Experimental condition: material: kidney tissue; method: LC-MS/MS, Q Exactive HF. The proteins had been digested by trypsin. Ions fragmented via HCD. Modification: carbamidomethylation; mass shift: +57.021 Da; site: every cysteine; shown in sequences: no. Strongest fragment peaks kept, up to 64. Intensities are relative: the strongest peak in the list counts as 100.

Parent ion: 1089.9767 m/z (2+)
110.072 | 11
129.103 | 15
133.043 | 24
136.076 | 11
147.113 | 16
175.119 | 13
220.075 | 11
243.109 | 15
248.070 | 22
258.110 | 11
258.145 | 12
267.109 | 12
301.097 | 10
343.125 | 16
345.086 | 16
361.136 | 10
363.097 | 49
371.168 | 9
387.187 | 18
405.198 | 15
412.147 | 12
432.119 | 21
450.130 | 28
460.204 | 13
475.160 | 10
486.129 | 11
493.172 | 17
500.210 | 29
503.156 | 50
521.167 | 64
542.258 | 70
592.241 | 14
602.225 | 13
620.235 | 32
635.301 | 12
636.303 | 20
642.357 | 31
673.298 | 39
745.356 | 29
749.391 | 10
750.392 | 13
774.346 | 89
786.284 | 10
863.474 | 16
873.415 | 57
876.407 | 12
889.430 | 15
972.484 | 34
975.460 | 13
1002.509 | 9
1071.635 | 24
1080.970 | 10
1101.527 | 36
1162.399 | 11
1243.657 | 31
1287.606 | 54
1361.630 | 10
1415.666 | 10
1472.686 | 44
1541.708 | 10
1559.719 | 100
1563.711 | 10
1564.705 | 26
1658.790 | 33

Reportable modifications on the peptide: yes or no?
No.

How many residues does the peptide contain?
19 residues in total.

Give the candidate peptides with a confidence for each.
CSDSAVSGQWEVVTMHEEK, 99%

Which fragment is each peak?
{"immonium H": 110.072, "y1-18": 129.103, "a1": 133.043, "y1": 147.113, "a2": 220.075, "b2": 248.070, "y2-18": 258.145, "internal-HE": 267.109, "b3-18": 345.086, "internal-SDSA": 361.136, "b3": 363.097, "y3-18": 387.187, "y3": 405.198, "b4-18": 432.119, "b4": 450.130, "a5": 493.172, "b5-18": 503.156, "b5": 521.167, "y4": 542.258, "a6": 592.241, "b6-18": 602.225, "b6": 620.235, "y10-18^2": 635.301, "y5": 673.298, "y6": 774.346, "y7": 873.415, "y8": 972.484, "precursor-18^2": 1080.970, "y9": 1101.527, "y10": 1287.606, "y11": 1415.666, "y12": 1472.686, "y13-18": 1541.708, "y13": 1559.719, "y14": 1658.790}

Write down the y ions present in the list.
y1, y3, y4, y5, y6, y7, y8, y9, y10, y11, y12, y13 and y14.

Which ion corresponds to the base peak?
The peak at m/z 1559.719 is the ion y13, which here means the last 13 residues (SGQWEVVTMHEEK), charge 1+.